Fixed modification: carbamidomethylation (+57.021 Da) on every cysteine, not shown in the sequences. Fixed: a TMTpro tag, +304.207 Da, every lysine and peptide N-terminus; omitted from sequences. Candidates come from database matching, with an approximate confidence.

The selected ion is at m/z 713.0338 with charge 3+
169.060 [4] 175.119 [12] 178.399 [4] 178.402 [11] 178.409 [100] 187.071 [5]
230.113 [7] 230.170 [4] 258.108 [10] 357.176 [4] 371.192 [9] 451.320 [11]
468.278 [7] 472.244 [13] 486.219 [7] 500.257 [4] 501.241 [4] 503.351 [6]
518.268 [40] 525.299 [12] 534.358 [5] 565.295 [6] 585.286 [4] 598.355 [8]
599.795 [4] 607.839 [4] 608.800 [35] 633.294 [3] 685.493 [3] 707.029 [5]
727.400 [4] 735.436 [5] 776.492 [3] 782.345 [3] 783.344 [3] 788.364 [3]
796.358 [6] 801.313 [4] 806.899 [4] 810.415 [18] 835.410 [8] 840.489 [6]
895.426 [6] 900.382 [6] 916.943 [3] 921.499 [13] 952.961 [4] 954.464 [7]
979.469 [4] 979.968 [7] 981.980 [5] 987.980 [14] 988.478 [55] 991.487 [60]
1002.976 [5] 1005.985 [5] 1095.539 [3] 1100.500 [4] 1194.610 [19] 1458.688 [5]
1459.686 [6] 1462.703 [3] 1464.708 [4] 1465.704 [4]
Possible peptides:
1. YGPIADVSIVYDQQSR and a sodium ion in place of a proton (+21.982 Da), position not fixed by the fragments	good
Organism: Homo sapiens | Observed mass: 2136.080 Da
Ion assignments: y1 at 175.12, y4 at 518.27, y5 at 633.29, y6 at 796.36, y7 at 895.43, y9 at 1095.54, y10 at 1194.61, y14^2 at 806.90, y15^2 at 835.41, b1 at 468.28, b2 at 525.30, b4 at 735.44, y4-18 at 500.26, y4-17 at 501.24, y8-17 at 991.49, precursor-18^3 at 707.03

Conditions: The sample was obtained from Homo sapiens. Proteolysis: trypsin. Data were collected with HCD fragmentation on Orbitrap Fusion Lumos.